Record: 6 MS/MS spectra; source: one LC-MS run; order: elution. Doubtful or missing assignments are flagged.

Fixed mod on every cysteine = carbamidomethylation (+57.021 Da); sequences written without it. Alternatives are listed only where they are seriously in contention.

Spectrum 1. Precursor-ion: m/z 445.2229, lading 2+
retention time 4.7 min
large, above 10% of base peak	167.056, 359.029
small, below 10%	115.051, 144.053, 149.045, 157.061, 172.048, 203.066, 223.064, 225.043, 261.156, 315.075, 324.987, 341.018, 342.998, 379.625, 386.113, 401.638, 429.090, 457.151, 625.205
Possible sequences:
1. KEDAAGGK(+114.04) 0.40
2. K(+114.04)EDAAGGK 0.20
3. other 0.40
Peak identities for the first candidate: 261.156: y1

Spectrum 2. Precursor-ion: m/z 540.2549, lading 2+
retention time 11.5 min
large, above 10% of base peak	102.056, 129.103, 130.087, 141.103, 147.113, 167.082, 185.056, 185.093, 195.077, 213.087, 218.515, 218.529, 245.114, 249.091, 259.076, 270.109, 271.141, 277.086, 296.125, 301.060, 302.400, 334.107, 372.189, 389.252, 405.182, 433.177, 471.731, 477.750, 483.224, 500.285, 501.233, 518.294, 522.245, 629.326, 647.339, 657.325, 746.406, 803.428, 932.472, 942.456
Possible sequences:
1. M(+15.99)EGVEEK(+114.04)K 0.99
Source protein: Large ribosomal subunit protein uL30 (RPL7, P18124)
Peak identities: 102.056: imm(E), 129.103: y1-H2O, 130.087: y1-NH3, 147.113: y1, 213.087: b2-CH4SO, 249.091: a2, 259.076: b2-H2O, 270.109: b3-CH4SO, 277.086: b2, 334.107: b3, 372.189: int. EK(+114.04), 389.252: y2, 405.182: a4, 433.177: b4, 483.224: int. EEK(+114.04)-H2O, 500.285: y3-H2O, 501.233: int. EEK(+114.04), 518.294: y3, 629.326: y4-H2O, 647.339: y4, 746.406: y5, 803.428: y6, 932.472: y7

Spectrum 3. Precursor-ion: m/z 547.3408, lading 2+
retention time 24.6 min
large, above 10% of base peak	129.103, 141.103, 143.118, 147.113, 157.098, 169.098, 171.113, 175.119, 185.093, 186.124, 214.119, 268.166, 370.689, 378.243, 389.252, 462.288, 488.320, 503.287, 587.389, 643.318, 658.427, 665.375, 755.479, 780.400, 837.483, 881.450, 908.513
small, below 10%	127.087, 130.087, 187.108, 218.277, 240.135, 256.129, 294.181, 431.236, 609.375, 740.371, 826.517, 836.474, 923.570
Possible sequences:
1. VAPAPAVVK(+114.04)K 0.99
Source protein: Large ribosomal subunit protein eL8 (RPL7A, P62424)
Peak identities: 129.103: y1-H2O, 130.087: y1-NH3, 143.118: a2, 147.113: y1, 171.113: b2, 240.135: int. APA, 268.166: b3, 378.243: y6^2+, 389.252: y2, 462.288: y8^2+, 488.320: y3, 587.389: y4, 609.375: int. PAVVK(+114.04), 658.427: y5, 755.479: y6, 826.517: y7, 923.570: y8

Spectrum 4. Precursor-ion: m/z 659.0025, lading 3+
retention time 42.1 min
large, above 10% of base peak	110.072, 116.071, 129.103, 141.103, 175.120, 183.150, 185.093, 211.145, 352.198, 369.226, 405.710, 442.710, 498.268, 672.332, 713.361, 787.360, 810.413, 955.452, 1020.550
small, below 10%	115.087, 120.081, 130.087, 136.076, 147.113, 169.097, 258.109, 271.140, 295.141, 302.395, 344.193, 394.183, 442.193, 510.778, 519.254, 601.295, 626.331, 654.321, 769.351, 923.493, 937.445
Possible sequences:
1. TK(+114.04)ADAADPAPLPSQEPPR 0.99
Source protein: AT-rich interactive domain-containing protein 5A (ARID5A, Q03989)
Peak identities: 141.103: int. PA-CO, 169.097: int. PA, 175.120: y1, 183.150: int. PL-CO, 185.093: int. PS, 211.145: int. PL, 258.109: int. QE, 344.193: b2, 352.198: y3-NH3, 369.226: y3, 394.183: b7^2+, 405.710: y7^2+, 442.193: int. PSQE, 442.710: b8^2+, 498.268: y4, 510.778: y9^2+, 601.295: b5, 626.331: y5, 654.321: b6-H2O, 672.332: b6, 713.361: y6, 769.351: b7-H2O, 787.360: b7, 810.413: y7, 923.493: y8, 937.445: b9-H2O, 955.452: b9, 1020.550: y9

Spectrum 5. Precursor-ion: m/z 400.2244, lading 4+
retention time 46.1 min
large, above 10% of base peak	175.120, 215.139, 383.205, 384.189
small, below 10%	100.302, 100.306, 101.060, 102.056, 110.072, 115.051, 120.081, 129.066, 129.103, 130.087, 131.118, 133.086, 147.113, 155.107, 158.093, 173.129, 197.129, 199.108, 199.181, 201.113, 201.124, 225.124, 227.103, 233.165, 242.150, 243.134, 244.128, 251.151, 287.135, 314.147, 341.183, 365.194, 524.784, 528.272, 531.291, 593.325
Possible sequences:
1. LEILQIHTK(+114.04)NM(+15.99)K 0.60
2. other 0.40
Peak identities: 102.056: imm(E), 110.072: imm(H), 129.103: y1-H2O, 130.087: y1-NH3, 147.113: y1, 215.139: a2, 225.124: b2-H2O, 243.134: b2

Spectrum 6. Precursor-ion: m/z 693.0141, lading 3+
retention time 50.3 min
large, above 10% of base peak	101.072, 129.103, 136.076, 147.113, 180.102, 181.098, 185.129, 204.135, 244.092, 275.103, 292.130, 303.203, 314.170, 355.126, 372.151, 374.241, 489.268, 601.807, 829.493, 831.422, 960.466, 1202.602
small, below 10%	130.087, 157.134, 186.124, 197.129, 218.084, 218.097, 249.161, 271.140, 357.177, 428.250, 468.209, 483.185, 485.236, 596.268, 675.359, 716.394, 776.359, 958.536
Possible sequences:
1. YQQDQLVK(+114.04)EDNIDAVGK 0.99
Source protein: Phosphatidylinositol 3-kinase regulatory subunit gamma (PIK3R3, Q92569)
Peak identities: 101.072: imm(Q), 129.103: y1-H2O, 130.087: y1-NH3, 136.076: imm(Y), 147.113: y1, 186.124: y2-H2O, 204.135: y2, 244.092: int. QD, 275.103: b2-NH3, 292.130: b2, 303.203: y3, 357.177: int. DQL, 372.151: int. QQD, 374.241: y4, 485.236: int. QDQL, 489.268: y5, 601.807: y10^2+, 716.394: y7, 776.359: b6, 831.422: y8, 960.466: y9, 1202.602: y10

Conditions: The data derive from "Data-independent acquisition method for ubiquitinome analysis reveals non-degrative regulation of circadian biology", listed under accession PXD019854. Source species: Homo sapiens. The study develops a data-independent acquisition workflow for antibody-enriched diGly (ubiquitin remnant) peptides and applies it to TNF signaling and the circadian ubiquitinome in human cell lines. The sample: strain: U2OS; material: cells; treatment: MG132 (proteasome inhibitor); dose: 10 µM; time: 4 h; medium: DMEM with 10% fetal bovine serum; extract: diGly (K-ε-GG) antibody enrichment; fraction: pool P2. Proteins were proteolysed with trypsin. Mass spectrometer: Q Exactive. Fragmentation method: HCD.